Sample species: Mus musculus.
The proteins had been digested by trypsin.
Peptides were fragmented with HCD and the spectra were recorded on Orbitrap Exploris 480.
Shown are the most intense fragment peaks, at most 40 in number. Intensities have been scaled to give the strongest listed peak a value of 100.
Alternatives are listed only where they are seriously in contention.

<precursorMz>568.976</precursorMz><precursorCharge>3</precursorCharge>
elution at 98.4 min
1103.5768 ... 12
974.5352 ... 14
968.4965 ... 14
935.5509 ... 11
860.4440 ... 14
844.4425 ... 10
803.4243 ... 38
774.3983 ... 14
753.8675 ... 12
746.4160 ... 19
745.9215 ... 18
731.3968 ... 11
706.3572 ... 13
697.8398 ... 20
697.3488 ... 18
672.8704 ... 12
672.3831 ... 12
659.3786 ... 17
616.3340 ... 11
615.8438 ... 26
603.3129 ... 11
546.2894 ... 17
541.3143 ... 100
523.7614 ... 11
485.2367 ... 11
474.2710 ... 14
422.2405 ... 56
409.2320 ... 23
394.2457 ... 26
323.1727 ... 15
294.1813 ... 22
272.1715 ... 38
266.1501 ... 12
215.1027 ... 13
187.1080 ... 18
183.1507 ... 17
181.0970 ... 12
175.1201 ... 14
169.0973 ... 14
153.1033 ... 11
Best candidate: VDFLKEIEKEAQQK
ID confidence: 0.99
Close rivals: none close
Elemental formula: C76H125N19O25
Matched intensity: 26%
Backbone bonds with an ion: 8 of 13
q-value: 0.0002
From protein: Leucine--tRNA ligase, cytoplasmic (Lars1, Q8BMJ2)
Residues: 10-23
Neutral mass: 1703.906 Da
Residues whose order the peaks leave open: K5-I7, A11-K14
Annotation:
* 474.2710 = y4
* 603.3129 = y5
* 731.3968 = y6
* 860.4440 = y7
* 615.8438 = y10 2+
* 672.3831 = y11 2+
* 745.9215 = y12 2+
* 803.4243 = y13 2+
* 215.1027 = b2
* 974.5352 = b8
* 616.3340 = b10 2+
* 187.1080 = a2